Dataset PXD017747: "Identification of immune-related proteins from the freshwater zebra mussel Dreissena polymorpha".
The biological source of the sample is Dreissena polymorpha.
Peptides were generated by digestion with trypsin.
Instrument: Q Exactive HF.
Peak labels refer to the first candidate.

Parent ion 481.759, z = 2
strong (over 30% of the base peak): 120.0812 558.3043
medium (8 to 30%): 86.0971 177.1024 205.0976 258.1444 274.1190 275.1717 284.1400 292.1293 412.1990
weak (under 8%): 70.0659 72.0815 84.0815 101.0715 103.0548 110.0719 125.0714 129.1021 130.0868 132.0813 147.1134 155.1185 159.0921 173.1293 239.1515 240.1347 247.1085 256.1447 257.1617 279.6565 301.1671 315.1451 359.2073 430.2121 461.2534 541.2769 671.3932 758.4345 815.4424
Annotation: P immonium at 70.0659, K-NH3 immonium at 84.0815, L/I immonium at 86.0971, Q immonium at 101.0715, F immonium at 120.0812, y1-H2O at 129.1021, y1-NH3 at 130.0868, y1 at 147.1134, W immonium at 159.0921, a2 at 177.1024, b2 at 205.0976, internal PW-CO at 256.1447, y2-H2O at 257.1617, y2-NH3 at 258.1444, b3-H2O at 274.1190, y2 at 275.1717, y4^2+ at 279.6565, internal PW at 284.1400, b3 at 292.1293, internal WQ at 315.1451, internal PWQ at 412.1990, y3 at 461.2534, y4-NH3 at 541.2769, y4 at 558.3043, y5 at 671.3932, y7 at 815.4424
Best match: FGSLPWQK
Reliability: 0.99
Bond coverage: 7 of 7 | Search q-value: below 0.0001 | Residues whose order the peaks leave open: none